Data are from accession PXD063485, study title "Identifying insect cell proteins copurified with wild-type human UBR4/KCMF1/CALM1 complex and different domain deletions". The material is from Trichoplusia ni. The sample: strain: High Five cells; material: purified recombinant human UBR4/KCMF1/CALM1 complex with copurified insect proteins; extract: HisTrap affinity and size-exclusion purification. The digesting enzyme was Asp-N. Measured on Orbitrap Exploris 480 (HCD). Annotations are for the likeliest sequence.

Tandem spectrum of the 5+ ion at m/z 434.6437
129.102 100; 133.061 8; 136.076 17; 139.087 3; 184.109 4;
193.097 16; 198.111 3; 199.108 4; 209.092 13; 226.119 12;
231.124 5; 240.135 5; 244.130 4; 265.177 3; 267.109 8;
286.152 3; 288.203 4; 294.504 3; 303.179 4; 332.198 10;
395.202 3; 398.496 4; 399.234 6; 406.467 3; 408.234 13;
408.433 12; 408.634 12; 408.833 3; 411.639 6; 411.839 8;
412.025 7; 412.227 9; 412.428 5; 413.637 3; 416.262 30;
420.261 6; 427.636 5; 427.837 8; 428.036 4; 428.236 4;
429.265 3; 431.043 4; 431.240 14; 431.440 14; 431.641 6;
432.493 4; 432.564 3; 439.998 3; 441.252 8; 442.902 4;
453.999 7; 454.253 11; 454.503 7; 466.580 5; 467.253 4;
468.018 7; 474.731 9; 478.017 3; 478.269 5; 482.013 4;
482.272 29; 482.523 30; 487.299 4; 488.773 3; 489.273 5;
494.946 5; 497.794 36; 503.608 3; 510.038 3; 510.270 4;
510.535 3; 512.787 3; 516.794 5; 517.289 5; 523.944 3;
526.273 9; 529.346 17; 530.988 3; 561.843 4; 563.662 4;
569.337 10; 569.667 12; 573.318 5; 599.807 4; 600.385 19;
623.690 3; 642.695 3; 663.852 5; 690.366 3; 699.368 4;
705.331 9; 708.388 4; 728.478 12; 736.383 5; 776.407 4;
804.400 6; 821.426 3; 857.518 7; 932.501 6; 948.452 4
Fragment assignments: 288.203 y2 +RI; 416.262 y3 +Q; 529.346 y4 +L; 265.177 y4(2+); 600.385 y5 +A; 728.478 y6 +K; 857.518 y7 +E; 429.265 y7(2+); 497.794 y8(2+) +H; 332.198 y8(3+); 561.843 y9(2+) +K; 530.988 y13(3+); 569.337 y14(3+) +D; 623.690 y15(3+) +Y; 642.695 y16(3+) +G; 411.639 y17(5+) +K; 244.130 b2 +DK; 948.452 b8; 474.731 b8(2+); 523.944 b13(3+); 399.234 y3-17; 420.261 y7-18(2+); 226.119 b2-18; 776.407 b13-18(2+); 932.501 b16-18(2+); 431.043 p-18(5+); 431.240 p-17(5+); 395.202 internal-KHE; 136.076 Y immonium; 411.839 y17(5+) 13C; 431.440 p-17(5+) 13C; 431.641 p-17(5+) 13C2; 569.667 y14(3+) 13C
Hits:
1. DKGYDRVNVKHEKALQRI (0.99)
Chemical formula: C94H157N31O28
Matched intensity: 37%
Cleavages seen: 14 of 17
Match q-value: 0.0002
Source protein: Eukaryotic translation initiation factor 3 subunit D (LOC113492047, A0A7E5VA16)
Location: 199-216
Taxon: Trichoplusia ni
Neutral mass: 2168.182 Da